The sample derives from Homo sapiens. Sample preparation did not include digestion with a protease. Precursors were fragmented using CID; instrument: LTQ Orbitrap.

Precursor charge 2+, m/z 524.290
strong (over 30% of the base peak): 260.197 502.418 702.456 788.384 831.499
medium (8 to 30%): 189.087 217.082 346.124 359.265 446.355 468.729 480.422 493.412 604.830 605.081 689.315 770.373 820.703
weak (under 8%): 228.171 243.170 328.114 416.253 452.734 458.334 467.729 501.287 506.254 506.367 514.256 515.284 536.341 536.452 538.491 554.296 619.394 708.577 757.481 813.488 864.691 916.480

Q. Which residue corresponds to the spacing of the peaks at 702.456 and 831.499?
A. The gap comes to 129.043. The residue that fits is glutamate (E), residue mass 129.043.

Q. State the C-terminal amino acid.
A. Leucine or isoleucine (L/I)

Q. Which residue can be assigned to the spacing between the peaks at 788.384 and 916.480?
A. They sit 128.096 apart, and that matches lysine (K) (residue mass 128.095).

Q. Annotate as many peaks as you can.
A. 260.197: y2 +KL, 359.265: y3 +V, 458.334: y4 +V, 702.456: y6 +PF, 831.499: y7 +E, 416.253: y7^2, 217.082: b2 +SE, 346.124: b3 +E, 689.315: b6 +PFV, 788.384: b7 +V, 916.480: b8 +K, 243.170: y2-NH3, 813.488: y7-H2O, 328.114: b3-H2O, 770.373: b7-H2O, 189.087: a2, 515.284: precursor-H2O^2, 228.171: VK internal

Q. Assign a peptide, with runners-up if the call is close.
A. SEEPFVVKL, 99%

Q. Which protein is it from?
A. Exonuclease 3'-5' domain-containing protein 2 (EXD2, Q9NVH0), residues 389 to 397.

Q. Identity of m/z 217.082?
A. The identity of the m/z 217.082 peak is b2: the first 2 residues (SE), charge 1+.

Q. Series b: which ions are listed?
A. b2, b3, b6, b7 and b8.

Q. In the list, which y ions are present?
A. y2, y3, y4, y6 and y7.